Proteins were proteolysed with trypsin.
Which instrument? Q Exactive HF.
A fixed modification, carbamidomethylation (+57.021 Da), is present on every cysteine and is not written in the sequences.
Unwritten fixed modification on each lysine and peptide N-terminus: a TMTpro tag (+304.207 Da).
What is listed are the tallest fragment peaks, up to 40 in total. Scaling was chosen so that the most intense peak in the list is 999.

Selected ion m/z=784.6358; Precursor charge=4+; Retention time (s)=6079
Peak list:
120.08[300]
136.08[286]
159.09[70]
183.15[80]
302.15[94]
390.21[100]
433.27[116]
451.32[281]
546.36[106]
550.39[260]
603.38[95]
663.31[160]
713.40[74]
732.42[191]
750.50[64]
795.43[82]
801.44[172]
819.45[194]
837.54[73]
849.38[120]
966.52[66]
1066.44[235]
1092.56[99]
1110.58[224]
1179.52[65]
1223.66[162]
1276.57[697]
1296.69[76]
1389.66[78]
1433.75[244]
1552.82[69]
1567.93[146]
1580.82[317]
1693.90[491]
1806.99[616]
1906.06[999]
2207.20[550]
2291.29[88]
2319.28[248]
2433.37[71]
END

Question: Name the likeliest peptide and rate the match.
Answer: QLGESFSGIYCSLLPLGCWSADSQR (99%)

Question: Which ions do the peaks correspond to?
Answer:
m/z 390.21: y3
m/z 663.31: y6
m/z 849.38: y7
m/z 1066.44: y9
m/z 1179.52: y10
m/z 1276.57: y11
m/z 1389.66: y12
m/z 433.27: b1
m/z 546.36: b2
m/z 603.38: b3
m/z 732.42: b4
m/z 819.45: b5
m/z 966.52: b6
m/z 1110.58: b8
m/z 1223.66: b9
m/z 801.44: b5-H2O
m/z 1092.56: b8-H2O
m/z 120.08: imm F
m/z 136.08: imm Y
m/z 159.09: imm W

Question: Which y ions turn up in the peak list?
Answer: y3, y6, y7, y9, y10, y11 and y12.

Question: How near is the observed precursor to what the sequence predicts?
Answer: Taking 784.6354 as the calculated m/z, the error equals +0.5 ppm.

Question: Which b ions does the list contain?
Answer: b1, b2, b3, b4, b5, b6, b8 and b9.

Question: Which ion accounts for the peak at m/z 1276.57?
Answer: The annotation at m/z 1276.57 is y11, which stands for the last 11 residues (PLGCWSADSQR), charge 1+.